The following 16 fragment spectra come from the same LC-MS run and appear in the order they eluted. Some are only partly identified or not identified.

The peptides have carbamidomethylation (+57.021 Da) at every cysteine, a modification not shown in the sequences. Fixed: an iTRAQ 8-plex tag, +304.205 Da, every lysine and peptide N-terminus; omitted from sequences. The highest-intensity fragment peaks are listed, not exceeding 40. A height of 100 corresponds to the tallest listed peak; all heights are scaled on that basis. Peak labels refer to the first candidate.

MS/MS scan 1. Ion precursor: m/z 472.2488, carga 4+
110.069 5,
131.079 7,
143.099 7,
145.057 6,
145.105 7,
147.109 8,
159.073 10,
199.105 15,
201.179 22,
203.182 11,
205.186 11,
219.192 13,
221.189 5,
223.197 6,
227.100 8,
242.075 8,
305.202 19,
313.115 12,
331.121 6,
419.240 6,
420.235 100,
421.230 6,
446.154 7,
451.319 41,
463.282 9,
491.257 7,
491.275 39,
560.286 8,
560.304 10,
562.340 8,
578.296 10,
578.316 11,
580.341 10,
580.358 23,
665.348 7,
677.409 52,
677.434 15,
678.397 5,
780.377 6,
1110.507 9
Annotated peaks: 451.319 (y1 +K) | 580.358 (y2 +E) | 677.409 (y3 +P) | 420.235 (b1 +D) | 491.275 (b2 +A) | 578.316 (b3 +S) | 665.348 (b4 +S) | 780.377 (b5 +N[Deamidated]) | 1110.507 (b9) | 562.340 (y2-H2O) | 560.304 (b3-H2O) | 463.282 (a2)
Ranking: {"DASSN[Deamidated]GSADVPEK": "low", "DASSNGSADVPEK isolated at M+1": "low"}

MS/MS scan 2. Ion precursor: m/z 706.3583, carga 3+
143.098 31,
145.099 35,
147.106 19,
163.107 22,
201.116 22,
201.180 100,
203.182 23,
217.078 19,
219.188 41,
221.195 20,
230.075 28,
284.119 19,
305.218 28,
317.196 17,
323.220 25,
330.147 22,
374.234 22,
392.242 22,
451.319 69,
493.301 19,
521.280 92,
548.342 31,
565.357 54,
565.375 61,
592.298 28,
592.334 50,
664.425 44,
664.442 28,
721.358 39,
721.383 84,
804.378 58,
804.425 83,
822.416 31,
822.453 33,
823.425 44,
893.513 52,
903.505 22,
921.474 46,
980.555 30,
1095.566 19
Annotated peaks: 451.319 (y1 +K) | 565.357 (y2 +N) | 664.425 (y3 +V) | 893.513 (y5 +NN[Deamidated]) | 1095.566 (y7 +DS) | 392.242 (b1 +S) | 521.280 (b2 +E) | 592.334 (b3 +A) | 721.358 (b4 +E) | 822.416 (b5 +T) | 921.474 (b6 +V) | 548.342 (y2-NH3) | 493.301 (a2)
Ranking: {"SEAETVTDSNN[Deamidated]VNK": "low", "SEAETVTDSN[Deamidated]NVNK": "very low", "SEAETVTDSNNVNK isolated at M+1": "very low"}
Source protein: Proton pump-interactor (Ahy_A10g046850, A0A445B0V3)

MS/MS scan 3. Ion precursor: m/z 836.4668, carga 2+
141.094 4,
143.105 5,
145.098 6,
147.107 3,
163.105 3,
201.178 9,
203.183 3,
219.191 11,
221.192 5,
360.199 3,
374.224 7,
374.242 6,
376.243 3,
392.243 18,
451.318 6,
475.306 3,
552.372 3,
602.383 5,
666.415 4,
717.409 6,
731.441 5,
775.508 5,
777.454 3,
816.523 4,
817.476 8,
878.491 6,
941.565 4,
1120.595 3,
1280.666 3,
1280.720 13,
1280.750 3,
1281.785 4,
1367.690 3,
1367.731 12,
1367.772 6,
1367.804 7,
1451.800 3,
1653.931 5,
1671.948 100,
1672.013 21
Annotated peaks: 451.318 (y1 +K) | 552.372 (y2 +T) | 666.415 (y3 +N) | 1280.720 (y8) | 392.243 (b1 +S) | 602.383 (b3 +PL) | 878.491 (b5 +EF) | 1120.595 (b7 +QN) | 777.454 (y4-NH3) | 1671.948 (precursor)
Ranking: {"SPLEFQNTK": "high"}
Theoretical neutral mass: 1670.9453 Da

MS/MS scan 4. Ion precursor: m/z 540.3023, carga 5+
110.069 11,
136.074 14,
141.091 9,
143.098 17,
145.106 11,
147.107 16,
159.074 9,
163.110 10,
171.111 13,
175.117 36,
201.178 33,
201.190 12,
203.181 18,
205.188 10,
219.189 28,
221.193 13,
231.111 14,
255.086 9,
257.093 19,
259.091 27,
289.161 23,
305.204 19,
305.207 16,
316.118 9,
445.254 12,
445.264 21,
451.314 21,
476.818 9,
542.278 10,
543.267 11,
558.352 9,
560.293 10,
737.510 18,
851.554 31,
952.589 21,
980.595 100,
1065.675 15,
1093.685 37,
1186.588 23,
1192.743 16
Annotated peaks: 175.117 (y1 +R) | 445.264 (y3 +NR) | 560.293 (y4 +N[Deamidated]) | 1186.588 (y10) | 737.510 (b1 +K) | 851.554 (b2 +N) | 980.595 (b3 +E) | 1093.685 (b4 +I) | 1192.743 (b5 +V) | 542.278 (y4-H2O) | 543.267 (y4-NH3) | 952.589 (a3) | 159.074 (internal-TG) | 259.091 (internal-EE)
Ranking: {"KNEIVFTAPTGEEIN[Deamidated]NRR": "low", "KNEIVFTAPTGEEINNRR isolated at M+1": "very low", "KNEIVFTAPTGEEINN[Deamidated]RR": "very low"}
Source protein: MBD domain-containing protein (Ahy_B01g055378, A0A445AW10)

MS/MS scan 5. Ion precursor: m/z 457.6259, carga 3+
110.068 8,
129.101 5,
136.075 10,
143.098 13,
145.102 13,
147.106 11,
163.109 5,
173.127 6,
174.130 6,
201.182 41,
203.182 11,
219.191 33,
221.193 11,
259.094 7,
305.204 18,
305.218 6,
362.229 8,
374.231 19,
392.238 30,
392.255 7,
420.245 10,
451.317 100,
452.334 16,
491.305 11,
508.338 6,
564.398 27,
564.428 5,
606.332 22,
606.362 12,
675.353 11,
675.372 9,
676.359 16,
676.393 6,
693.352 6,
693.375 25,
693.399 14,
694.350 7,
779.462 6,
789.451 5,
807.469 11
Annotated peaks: 451.317 (y1 +K) | 564.398 (y2 +L) | 606.362 (b3 +IGM) | 693.399 (b4 +S) | 675.372 (b4-H2O)
Ranking: {"IGMSILK isolated at M+1": "fairly high"}
Theoretical neutral mass: 1368.8624 Da

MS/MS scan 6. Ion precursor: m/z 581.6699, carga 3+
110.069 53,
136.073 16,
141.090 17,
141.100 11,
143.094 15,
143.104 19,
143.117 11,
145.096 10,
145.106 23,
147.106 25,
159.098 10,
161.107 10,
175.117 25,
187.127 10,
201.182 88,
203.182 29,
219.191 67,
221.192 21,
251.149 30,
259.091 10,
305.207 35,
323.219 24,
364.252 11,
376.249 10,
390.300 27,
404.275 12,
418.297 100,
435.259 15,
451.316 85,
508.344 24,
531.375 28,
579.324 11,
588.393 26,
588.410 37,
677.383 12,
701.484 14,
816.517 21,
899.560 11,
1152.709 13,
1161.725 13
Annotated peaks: 451.316 (y1 +K) | 418.297 (b1 +I) | 531.375 (b2 +I) | 588.410 (b3 +G) | 701.484 (b4 +I) | 816.517 (b5 +D) | 899.560 (b6-H2O) | 390.300 (a1)
Ranking: {"IIGIDTNEMK isolated at M+1": "fairly high"}
Theoretical neutral mass: 1740.9905 Da

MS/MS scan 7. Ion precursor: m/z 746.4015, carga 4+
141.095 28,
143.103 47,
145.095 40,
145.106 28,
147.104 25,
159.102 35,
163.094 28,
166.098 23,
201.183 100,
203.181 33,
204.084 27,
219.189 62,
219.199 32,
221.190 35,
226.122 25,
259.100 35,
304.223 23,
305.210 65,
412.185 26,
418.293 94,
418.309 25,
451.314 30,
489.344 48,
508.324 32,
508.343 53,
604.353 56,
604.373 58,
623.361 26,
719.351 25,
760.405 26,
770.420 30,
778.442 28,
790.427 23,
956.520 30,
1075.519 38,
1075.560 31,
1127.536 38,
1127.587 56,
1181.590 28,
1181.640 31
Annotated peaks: 451.314 (y1 +K) | 508.343 (y2 +G) | 623.361 (y3 +D) | 770.420 (y4 +F) | 1181.590 (y8) | 418.293 (b1 +L) | 604.353 (b3 +AN[Deamidated]) | 1127.536 (b8) | 760.405 (b5-H2O) | 305.210 (whole tag)
Ranking: {"LAN[Deamidated]SSFSDLQKPQGEFDGK isolated at M+1": "fairly high"}
Theoretical neutral mass: 2980.5910 Da

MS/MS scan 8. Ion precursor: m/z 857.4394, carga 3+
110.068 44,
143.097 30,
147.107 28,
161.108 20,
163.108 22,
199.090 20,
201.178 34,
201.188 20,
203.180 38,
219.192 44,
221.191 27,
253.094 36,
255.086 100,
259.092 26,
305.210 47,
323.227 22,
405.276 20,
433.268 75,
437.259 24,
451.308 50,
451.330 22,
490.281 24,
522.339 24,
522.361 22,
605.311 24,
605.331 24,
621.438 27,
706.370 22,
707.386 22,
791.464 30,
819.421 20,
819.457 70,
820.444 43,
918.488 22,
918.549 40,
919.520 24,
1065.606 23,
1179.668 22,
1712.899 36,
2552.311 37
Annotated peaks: 522.361 (y2 +AK) | 437.259 (y5++ +HDV) | 433.268 (b1 +Q) | 605.311 (b3 +GD) | 706.370 (b4 +T) | 819.457 (b5 +L) | 1065.606 (b7 +VF) | 405.276 (a1) | 791.464 (a5)
Ranking: {"QGDTLVFNFAN[Deamidated]GQHDVAK": "very low", "QGDTLVFNFANGQHDVAK isolated at M+1": "very low", "QGDTLVFNFANGQ[Deamidated]HDVAK": "very low", "QGDTLVFN[Deamidated]FANGQHDVAK": "very low"}

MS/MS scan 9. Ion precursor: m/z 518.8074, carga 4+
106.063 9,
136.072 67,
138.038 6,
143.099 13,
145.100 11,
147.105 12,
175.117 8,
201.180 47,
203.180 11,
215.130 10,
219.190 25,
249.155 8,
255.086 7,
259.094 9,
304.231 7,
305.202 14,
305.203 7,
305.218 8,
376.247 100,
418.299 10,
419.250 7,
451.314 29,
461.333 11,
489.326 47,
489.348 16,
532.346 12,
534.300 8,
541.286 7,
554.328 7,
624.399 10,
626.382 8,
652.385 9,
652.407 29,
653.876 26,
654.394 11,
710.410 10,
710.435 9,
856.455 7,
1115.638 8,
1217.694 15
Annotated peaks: 451.314 (y1 +K) | 653.876 (y5++) | 710.435 (y6++ +I) | 376.247 (b1 +A) | 489.326 (b2 +I) | 652.407 (b3 +Y) | 461.333 (a2) | 624.399 (a3) | 136.072 (imm. Y)
Ranking: {"AIYIFEKM[Oxidation]K isolated at M+1": "high"}
Theoretical neutral mass: 2070.2315 Da

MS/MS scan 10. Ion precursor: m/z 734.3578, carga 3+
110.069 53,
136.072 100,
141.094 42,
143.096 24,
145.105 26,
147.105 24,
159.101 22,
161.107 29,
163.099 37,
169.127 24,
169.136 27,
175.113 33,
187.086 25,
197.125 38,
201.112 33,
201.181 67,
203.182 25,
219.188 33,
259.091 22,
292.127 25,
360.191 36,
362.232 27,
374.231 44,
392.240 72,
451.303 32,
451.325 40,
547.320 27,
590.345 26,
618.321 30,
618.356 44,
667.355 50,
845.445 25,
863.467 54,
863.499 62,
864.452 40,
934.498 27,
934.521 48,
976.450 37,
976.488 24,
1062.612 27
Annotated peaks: 863.467 (y7) | 934.498 (y8 +A) | 392.240 (b1 +S) | 976.450 (b6) | 845.445 (y7-H2O) | 590.345 (a3)
Ranking: {"SPEWN[Deamidated]GYQAPVYLSER": "low"}

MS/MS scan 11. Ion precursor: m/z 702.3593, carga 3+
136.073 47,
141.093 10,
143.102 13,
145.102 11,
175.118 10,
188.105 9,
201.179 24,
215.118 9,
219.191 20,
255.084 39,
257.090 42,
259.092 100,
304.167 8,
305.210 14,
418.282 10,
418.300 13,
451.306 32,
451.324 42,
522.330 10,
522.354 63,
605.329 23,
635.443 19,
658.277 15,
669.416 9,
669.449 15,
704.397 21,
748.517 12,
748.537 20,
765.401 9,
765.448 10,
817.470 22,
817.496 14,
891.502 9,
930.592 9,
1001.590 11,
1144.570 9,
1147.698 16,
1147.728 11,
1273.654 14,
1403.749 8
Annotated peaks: 451.324 (y1 +K) | 522.354 (y2 +A) | 669.416 (y3 +F) | 418.300 (b1 +I) | 765.401 (b4 +N[Deamidated]TM) | 1144.570 (b7 +TYD)
Ranking: {"IN[Deamidated]TMTYDEYFAK": "medium", "INTMTYDEYFAK isolated at M+1": "very low"}
Source protein: ATP synthase subunit d, mitochondrial (Ahy_A09g041504, A0A444XT34)

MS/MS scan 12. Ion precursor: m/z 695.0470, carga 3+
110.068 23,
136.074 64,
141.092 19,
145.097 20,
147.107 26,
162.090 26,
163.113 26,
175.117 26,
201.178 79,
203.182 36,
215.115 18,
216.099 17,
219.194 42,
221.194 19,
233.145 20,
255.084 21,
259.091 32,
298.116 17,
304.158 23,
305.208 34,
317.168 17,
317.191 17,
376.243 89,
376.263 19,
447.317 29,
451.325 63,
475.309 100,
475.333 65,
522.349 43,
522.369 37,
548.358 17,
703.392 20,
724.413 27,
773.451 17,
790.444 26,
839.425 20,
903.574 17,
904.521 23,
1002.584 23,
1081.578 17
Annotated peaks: 451.325 (y1 +K) | 522.349 (y2 +A) | 724.413 (y4 +SN[Deamidated]) | 839.425 (y5 +D) | 1081.578 (y7 +LE) | 376.243 (b1 +A) | 475.309 (b2 +V) | 703.392 (b4 +PM) | 790.444 (b5 +S) | 1002.584 (b7 +LV) | 447.317 (a2) | 305.208 (whole tag)
Ranking: {"AVPMSLVLEDSN[Deamidated]AK": "high"}
Theoretical neutral mass: 2082.1492 Da

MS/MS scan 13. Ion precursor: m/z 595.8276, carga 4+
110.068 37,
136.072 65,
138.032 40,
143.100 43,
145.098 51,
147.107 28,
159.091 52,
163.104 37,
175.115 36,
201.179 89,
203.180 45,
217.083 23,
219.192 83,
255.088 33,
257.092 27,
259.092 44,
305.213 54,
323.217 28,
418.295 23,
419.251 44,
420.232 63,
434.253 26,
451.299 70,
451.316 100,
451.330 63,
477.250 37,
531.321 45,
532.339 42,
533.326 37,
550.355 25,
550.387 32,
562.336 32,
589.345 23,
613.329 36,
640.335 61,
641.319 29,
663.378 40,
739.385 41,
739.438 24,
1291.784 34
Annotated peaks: 451.316 (y1 +K) | 550.387 (y2 +V) | 420.232 (b1 +D) | 477.250 (b2 +G) | 640.335 (b3 +Y) | 739.385 (b4 +V) | 305.213 (whole tag)
Ranking: {"DGYVSETNATNIFIVK isolated at M+1": "low", "DGYVSETNATN[Deamidated]IFIVK": "very low", "DGYVSETN[Deamidated]ATNIFIVK": "very low"}

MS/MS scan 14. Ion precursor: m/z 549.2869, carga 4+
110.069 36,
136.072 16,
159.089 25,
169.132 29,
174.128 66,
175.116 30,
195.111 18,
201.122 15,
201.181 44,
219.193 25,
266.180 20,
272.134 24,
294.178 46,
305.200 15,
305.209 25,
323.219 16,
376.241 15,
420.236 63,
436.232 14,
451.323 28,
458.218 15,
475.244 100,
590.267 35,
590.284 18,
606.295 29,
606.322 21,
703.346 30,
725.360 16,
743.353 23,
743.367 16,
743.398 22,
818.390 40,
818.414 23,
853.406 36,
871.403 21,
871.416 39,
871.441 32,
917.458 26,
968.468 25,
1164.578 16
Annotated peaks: 175.116 (y1 +R) | 475.244 (y3 +WN) | 590.267 (y4 +D) | 703.346 (y5 +L) | 818.390 (y6 +D) | 917.458 (y7 +V) | 420.236 (b1 +N[Deamidated]) | 606.295 (b3 +AN[Deamidated]) | 743.367 (b4 +H) | 871.416 (b5 +Q) | 968.468 (b6 +P) | 1164.578 (b8 +PV) | 272.134 (y2-NH3) | 458.218 (y3-NH3) | 725.360 (b4-H2O) | 853.406 (b5-H2O) | 195.111 (internal-PP) | 294.178 (internal-PPV) | 110.069 (imm. H) | 159.089 (imm. W) | 305.209 (whole tag)
Ranking: {"N[Deamidated]AN[Deamidated]HQPPVLVDLDWNR": "high"}
Theoretical neutral mass: 2193.1121 Da

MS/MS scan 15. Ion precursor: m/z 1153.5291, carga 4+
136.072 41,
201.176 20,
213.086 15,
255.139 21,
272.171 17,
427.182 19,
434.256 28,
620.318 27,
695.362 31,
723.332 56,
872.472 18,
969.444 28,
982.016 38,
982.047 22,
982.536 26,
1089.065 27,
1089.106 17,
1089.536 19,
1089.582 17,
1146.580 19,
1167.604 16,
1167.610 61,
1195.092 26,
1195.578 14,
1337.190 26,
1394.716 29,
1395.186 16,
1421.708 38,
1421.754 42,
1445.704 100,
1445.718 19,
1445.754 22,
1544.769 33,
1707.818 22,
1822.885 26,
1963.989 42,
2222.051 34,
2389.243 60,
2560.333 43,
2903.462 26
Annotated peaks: 272.171 (y2 +PR) | 695.362 (y5 +YPY) | 1421.708 (y13) | 982.016 (y18++) | 1089.065 (y20++ +VD) | 1146.580 (y21++ +D) | 2389.243 (y22 +P) | 1195.092 (y22++) | 1337.190 (y25++ +LGN) | 1394.716 (y26++ +D) | 434.256 (b1 +E) | 620.318 (b3 +AD) | 1167.604 (b7) | 1445.704 (b9 +YD) | 723.332 (b9++) | 1544.769 (b10 +V) | 1707.818 (b11 +Y) | 1822.885 (b12 +N[Deamidated]) | 969.444 (b13++ +D) | 2222.051 (b16 +LGN) | 872.472 (b5-NH3) | 427.182 (internal-PDVD)
Ranking: {"EADRIYDYDVYN[Deamidated]DLGNPDVDNSLARPVLGGSSEYPYPR isolated at M+1": "low", "EADRIYDYDVYN[Deamidated]DLGN[Deamidated]PDVDNSLARPVLGGSSEYPYPR": "low"}
Source protein: Lipoxygenase (Ahy_A09g045487, A0A445BMH5)

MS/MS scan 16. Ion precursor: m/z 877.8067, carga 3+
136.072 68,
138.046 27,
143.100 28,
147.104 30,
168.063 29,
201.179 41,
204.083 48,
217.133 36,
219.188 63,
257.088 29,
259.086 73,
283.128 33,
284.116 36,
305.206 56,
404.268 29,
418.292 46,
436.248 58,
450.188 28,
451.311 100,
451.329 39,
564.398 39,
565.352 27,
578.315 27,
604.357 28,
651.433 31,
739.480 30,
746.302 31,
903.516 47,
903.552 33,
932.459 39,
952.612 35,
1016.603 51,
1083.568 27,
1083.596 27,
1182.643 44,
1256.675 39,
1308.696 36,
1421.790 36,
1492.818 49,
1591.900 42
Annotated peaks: 451.311 (y1 +K) | 564.398 (y2 +L) | 651.433 (y3 +S) | 952.612 (y6 +TIS) | 436.248 (b1 +M) | 903.516 (b5) | 1016.603 (b6 +I)
Ranking: {"MPWLAIPFSDSETISSLK isolated at M+1": "fairly high"}
Theoretical neutral mass: 2629.4287 Da

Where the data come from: Taxonomy: Arachis hypogaea. Experimental condition: run type: fraction series; material: shell; extract: high-pH reversed-phase peptide fraction; itraq channels: mixed treatment conditions. Cleavage enzyme: trypsin. What were the spectra measured on? TripleTOF 5600.